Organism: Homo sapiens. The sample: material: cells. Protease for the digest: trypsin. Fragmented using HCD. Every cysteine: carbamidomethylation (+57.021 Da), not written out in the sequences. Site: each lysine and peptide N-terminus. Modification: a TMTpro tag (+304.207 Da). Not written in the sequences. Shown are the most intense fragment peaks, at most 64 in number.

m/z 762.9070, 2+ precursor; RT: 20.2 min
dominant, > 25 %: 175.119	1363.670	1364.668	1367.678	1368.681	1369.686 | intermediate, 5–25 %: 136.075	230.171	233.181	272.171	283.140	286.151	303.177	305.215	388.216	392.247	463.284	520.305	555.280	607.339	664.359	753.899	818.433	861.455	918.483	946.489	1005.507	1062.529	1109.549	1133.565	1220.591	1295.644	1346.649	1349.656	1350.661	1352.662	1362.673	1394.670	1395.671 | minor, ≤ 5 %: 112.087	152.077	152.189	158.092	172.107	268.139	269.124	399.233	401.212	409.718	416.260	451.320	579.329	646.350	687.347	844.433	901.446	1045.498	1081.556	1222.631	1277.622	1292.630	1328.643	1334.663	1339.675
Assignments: 175.119 y1 +R, 303.177 y2 +Q, 416.260 y3 +L, 579.329 y4 +Y, 861.455 y7 +PGQ, 918.483 y8 +G, 1005.507 y9 +S, 1062.529 y10 +G, 1133.565 y11 +A, 392.247 b1 +S, 463.284 b2 +A, 520.305 b3 +G, 607.339 b4 +S, 664.359 b5 +G, 818.433 b7 +PG, 946.489 b8 +Q, 1109.549 b9 +Y, 1222.631 b10 +L, 158.092 y1-NH3, 286.151 y2-NH3, 399.233 y3-NH3, 844.433 y7-NH3, 901.446 y8-NH3, 1045.498 y10-NH3, 646.350 b5-H2O, 1081.556 a9, 753.899 p-H2O++, 283.140 int PGQ, 687.347 int PGQYLQ, 112.087 Imm-R-NH3, 136.075 Imm-Y, 305.215 intact tag
Putative peptide: SAGSGPGQYLQR
Confidence in the match: 99%
Close rivals: none found
Elemental formula: C59[13C]7H106N18[15N]2O21
Bond coverage: 10 of 11
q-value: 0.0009
Species: Homo sapiens
Stretches of unproven order: P6-G7